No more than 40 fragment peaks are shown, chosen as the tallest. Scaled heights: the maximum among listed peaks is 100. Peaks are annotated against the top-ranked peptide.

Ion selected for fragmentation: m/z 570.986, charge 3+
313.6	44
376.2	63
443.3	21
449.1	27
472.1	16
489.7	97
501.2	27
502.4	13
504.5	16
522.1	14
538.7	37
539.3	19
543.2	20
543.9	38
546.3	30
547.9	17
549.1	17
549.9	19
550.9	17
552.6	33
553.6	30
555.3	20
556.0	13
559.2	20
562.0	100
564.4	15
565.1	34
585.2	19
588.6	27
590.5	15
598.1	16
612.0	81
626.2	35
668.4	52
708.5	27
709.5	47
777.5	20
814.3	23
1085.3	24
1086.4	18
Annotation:
ion	m/z
y3++	313.6
y1	376.2
b7++	443.3
y6++	449.1
b3	501.2
b9++	543.2
prec-H2O+++	565.1
b4	598.1
b10++	612.0
y3	626.2
b11++	668.4
b6	814.3
b9	1085.3
b9 iso1	1086.4
Matches:
- [+229.1629]-DGVPSEAAEHLK[+229.1629]	0.99
Bonds covered: 7 of 11
From protein: Lysosomal-trafficking regulator (Lyst, P97412)
Residues: 459-470
Precursor neutral mass: 1709.936 Da

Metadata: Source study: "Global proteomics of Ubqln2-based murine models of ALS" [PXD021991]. The study covers Homo sapiens and Mus musculus. Sample details: material: hippocampus; tmt channels: Ubqln2 knockout and wild type littermates mixed; method: TMT10-plex SPS-MS3, Orbitrap Fusion; fraction: 8. Proteins were digested with trypsin. Ion dissociation was performed by CID. Expect fragment mass errors of up to 0.5 m/z.